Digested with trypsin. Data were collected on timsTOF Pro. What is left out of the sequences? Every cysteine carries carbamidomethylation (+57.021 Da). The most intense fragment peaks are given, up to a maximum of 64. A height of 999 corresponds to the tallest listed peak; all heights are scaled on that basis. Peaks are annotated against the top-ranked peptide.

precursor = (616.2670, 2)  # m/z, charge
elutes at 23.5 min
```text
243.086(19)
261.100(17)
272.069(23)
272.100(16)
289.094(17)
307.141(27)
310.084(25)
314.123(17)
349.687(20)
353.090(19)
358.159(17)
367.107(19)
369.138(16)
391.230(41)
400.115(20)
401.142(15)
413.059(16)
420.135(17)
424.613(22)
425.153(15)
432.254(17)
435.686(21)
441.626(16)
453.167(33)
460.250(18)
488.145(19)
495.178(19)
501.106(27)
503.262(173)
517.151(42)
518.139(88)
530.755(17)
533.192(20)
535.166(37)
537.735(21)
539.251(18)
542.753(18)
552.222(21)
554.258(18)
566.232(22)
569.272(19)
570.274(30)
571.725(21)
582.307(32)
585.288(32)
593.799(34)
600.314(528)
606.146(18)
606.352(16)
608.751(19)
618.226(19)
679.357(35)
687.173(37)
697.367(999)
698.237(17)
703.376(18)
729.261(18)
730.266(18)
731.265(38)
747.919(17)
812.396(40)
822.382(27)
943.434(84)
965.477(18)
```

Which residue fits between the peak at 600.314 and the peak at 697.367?
The residue matching the gap of 97.053 is proline (P), residue mass 97.053.

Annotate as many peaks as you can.
261.100: a2
272.069: b2-17
289.094: b2
307.141: y2
391.230: int(PPPV)
420.135: b3
503.262: y4
517.151: b4-18
518.139: b4-17
535.166: b4
600.314: y5
697.367: y6
729.261: b6
812.396: y7
943.434: y8

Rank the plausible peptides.
CQMDPPPVCK (very high)

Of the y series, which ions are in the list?
y2, y4, y5, y6, y7 and y8.

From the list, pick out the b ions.
b2, b3, b4 and b6.

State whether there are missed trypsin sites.
There are none.

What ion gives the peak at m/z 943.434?
The signal at m/z 943.434 is annotated y8: the last 8 residues (MDPPPVCK), charge 1+.